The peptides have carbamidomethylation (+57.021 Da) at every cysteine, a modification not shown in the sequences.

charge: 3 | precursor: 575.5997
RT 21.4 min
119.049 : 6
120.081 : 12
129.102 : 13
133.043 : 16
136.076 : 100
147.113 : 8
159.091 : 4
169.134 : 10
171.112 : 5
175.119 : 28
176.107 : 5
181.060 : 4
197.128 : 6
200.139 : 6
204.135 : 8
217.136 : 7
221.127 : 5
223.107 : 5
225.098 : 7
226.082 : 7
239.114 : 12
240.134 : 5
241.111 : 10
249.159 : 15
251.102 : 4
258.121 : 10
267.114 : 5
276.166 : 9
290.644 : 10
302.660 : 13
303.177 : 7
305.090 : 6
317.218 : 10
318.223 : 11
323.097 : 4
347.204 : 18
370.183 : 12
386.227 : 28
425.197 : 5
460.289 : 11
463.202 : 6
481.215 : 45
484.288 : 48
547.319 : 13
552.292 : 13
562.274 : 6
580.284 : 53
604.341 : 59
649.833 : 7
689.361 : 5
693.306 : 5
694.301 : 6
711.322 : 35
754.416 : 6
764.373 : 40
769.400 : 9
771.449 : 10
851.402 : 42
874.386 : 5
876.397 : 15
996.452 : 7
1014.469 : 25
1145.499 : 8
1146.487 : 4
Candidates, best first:
1. HTNQVMYSCGSLATR 99%
Modifications: only the fixed ones
Bonds covered: 12 of 14
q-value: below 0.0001
Protein: Armadillo type fold (EmuJ_000222600, A0A087W110)
Residues: 511-525
Organism: Echinococcus multilocularis
Neutral mass: 1723.777 Da
Order not fixed by the main ion series: H1-T2, N3-Q4
Labelled peaks: 136.076 -> imm(Y), 604.341 -> y6, 580.284 -> b5, 481.215 -> b4, 851.402 -> y8, 764.373 -> y7, 711.322 -> b6, 175.119 -> y1, 1014.469 -> y9, 347.204 -> y3, 133.043 -> imm(C(cam)), 552.292 -> a5, 547.319 -> y5, 239.114 -> b2, 460.289 -> y4, 241.111 -> b4++, 290.644 -> b5++, 276.166 -> y2, 1145.499 -> y10, 996.452 -> y9-H2O, 694.301 -> b6-NH3, 463.202 -> b4-H2O, 305.090 -> internal-SCG, 562.274 -> b5-H2O, 693.306 -> b6-H2O, 874.386 -> b7, 223.107 -> internal-YS-CO, 251.102 -> internal-YS

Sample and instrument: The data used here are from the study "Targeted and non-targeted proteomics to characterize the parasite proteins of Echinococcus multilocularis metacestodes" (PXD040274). This one is from Echinococcus multilocularis. Recorded for this sample: material: metacestode vesicle tissue; method: nanoLC C18, Q Exactive, data-dependent label-free. Cleavage enzyme: trypsin. Fragmented using HCD.